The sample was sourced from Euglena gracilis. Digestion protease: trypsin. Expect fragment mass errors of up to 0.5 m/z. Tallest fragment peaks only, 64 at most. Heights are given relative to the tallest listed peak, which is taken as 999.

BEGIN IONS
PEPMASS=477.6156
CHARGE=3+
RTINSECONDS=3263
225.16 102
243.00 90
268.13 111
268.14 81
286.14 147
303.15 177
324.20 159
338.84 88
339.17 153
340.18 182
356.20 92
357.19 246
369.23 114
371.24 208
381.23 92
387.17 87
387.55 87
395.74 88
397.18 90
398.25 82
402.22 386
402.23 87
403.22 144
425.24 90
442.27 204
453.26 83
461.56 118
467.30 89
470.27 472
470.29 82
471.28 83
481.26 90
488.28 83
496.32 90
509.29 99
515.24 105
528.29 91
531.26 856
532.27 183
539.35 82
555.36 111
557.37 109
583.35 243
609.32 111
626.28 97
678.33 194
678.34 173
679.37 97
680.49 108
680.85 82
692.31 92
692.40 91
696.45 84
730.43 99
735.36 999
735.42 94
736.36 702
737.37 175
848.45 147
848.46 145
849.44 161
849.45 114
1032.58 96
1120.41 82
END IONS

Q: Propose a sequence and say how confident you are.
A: LALTALLGFEVQR
How sure: 99%
Could also be: none

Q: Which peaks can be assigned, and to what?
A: {"y2-17": 286.14, "y2": 303.15, "a4": 371.24, "b4-18": 381.23, "y3": 402.22, "b5": 470.27, "y8(2+)": 481.26, "b10(2+)": 515.24, "y4": 531.26, "y4+i": 532.27, "b6": 583.35, "y5": 678.33, "b7": 696.45, "y6": 735.36, "y7": 848.45, "y9": 1032.58}

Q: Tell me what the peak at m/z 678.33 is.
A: The annotation at m/z 678.33 is y5, which stands for the last 5 residues (FEVQR), charge 1+.

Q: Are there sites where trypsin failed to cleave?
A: No.